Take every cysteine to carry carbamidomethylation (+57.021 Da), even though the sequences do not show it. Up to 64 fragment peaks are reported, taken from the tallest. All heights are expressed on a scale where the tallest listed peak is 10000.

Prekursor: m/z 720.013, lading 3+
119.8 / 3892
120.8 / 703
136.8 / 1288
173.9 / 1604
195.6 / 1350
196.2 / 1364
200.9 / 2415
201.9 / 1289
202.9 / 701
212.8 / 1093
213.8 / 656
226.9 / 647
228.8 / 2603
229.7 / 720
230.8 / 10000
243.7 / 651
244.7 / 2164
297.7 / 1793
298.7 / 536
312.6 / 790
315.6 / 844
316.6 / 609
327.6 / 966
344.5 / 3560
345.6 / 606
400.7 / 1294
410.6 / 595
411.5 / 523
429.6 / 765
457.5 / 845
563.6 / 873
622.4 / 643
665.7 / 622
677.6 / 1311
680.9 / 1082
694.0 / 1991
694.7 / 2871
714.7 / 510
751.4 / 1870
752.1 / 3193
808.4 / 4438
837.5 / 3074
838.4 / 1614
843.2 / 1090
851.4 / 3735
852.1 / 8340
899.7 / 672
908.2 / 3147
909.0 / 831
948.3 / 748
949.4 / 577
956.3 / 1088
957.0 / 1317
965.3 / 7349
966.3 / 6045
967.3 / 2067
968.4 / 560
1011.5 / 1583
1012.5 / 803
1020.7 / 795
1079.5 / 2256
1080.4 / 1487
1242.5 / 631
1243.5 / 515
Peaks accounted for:
ion	m/z
y3²⁺ +RPK	200.9
y4 +Y	563.6
y5 +N	677.6
y6 +C	837.5
y9 +YLE	1242.5
y10²⁺ +S	665.7
y11²⁺ +G	694.0
y12²⁺ +D	751.4
y14²⁺ +SI	851.4
y15²⁺ +L	908.2
y16²⁺ +N	965.3
y7-H2O	948.3
y8 or b10	1079.5
y6 isotope	838.4
y9 isotope	1243.5
Possible sequences:
1. TQNLSIDGSYLECNYRPK | near certain, 99%
Modifications: only the fixed ones
Molecular formula: C92H144N26O32S
Calculated monoisotopic mass: 2157.0161 Da
Matched intensity: 28%
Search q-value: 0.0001
Protein match: GM01970p (Rrp46, Q95TW1)
Organism: Drosophila melanogaster
Observed mass: 2157.017 Da

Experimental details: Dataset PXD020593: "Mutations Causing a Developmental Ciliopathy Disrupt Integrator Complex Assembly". Species listed for the study: Drosophila melanogaster and Homo sapiens. Conditions of this sample: strain: S2. Peptides were produced with trypsin as the protease. Analysis was carried out on Orbitrap Fusion. Fragment m/z values are accurate only to about 0.5.